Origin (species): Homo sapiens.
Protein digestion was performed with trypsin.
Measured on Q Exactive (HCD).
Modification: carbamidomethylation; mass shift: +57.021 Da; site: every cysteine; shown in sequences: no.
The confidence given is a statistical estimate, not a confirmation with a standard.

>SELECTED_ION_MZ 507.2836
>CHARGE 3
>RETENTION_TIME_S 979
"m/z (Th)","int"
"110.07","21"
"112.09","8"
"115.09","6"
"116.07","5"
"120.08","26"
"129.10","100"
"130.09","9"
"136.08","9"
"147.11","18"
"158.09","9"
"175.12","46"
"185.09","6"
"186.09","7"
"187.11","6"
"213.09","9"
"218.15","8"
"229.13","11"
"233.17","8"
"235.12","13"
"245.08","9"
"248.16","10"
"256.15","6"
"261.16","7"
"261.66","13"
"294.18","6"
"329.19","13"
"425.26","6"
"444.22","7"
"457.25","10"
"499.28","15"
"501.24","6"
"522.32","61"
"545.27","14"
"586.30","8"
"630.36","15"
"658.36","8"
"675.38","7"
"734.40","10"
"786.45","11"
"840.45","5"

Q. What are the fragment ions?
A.
175.12 → y1 +R
425.26 → y3 +HL
522.32 → y4 +P
261.66 → y4²⁺
734.40 → y6 +PD
158.09 → b3²⁺ +GRT
444.22 → b4 +E
545.27 → b5 +T
658.36 → b6 +L
786.45 → b7 +K
630.36 → a6
110.07 → H immonium
112.09 → R-NH3 immonium

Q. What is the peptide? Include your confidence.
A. {"GRTETLKPDPHLR": 0.99}